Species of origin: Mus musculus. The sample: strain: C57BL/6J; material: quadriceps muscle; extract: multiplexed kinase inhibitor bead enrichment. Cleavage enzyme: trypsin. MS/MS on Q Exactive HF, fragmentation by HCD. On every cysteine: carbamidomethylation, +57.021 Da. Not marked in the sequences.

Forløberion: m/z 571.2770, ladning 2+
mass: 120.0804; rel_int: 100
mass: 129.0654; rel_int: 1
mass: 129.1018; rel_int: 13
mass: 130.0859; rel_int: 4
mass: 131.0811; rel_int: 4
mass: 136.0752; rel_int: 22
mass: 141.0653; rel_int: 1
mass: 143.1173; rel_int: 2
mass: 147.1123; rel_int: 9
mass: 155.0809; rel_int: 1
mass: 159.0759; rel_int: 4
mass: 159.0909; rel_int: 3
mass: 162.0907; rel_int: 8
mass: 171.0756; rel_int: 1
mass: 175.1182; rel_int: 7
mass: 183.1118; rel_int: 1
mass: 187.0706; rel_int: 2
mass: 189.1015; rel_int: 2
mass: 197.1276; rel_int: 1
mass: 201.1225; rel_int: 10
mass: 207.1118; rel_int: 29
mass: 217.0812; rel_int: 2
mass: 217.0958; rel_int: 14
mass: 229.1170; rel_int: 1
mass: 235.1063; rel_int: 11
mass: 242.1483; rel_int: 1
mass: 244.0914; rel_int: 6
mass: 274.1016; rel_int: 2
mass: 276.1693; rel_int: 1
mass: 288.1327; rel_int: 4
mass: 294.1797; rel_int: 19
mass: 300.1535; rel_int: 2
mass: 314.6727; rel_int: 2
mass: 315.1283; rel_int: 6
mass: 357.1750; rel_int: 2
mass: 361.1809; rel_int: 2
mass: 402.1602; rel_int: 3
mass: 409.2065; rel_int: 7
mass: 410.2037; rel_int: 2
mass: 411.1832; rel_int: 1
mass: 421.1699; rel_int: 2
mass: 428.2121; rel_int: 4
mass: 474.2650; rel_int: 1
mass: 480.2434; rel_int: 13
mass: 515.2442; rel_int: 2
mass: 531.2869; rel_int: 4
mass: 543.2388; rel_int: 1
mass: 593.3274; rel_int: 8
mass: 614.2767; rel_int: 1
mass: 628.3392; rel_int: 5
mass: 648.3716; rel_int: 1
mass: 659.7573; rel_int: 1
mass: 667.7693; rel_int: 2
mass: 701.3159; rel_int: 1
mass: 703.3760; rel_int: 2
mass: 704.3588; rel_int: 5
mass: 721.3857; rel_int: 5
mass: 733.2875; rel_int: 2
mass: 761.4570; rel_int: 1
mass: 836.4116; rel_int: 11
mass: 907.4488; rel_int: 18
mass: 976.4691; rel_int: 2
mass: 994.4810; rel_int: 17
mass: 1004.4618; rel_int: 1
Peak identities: 147.1123 is y1 +K | 294.1797 is y2 +F | 409.2065 is y3 +D | 480.2434 is y4 +A | 593.3274 is y5 +I | 721.3857 is y6 +Q | 836.4116 is y7 +D | 907.4488 is y8 +A | 994.4810 is y9 +S | 235.1063 is b2 +FS | 421.1699 is b4 +AD | 129.1018 is y1-H2O | 130.0859 is y1-NH3 | 276.1693 is y2-H2O | 703.3760 is y6-H2O | 704.3588 is y6-NH3 | 976.4691 is y9-H2O | 217.0958 is b2-H2O | 288.1327 is b3-H2O | 207.1118 is a2 | 131.0811 is SA-CO internal | 141.0653 is SA-H2O internal | 159.0759 is SA internal | 187.0706 is AD internal | 242.1483 is QI internal | 244.0914 is DQ internal | 274.1016 is SAD internal | 300.1535 is IAD internal | 315.1283 is ADQ internal | 357.1750 is DQI internal | 402.1602 is SADQ internal | 428.2121 is ADQI internal | 120.0804 is immonium F
Rank 1: FSADQIADFK (secure)
Precursor error: -5.0 ppm
Intensity explained: 78%
Bond coverage: 9 of 9
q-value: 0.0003
Measured neutral mass: 1140.539 Da
Order not shown by the fragments: none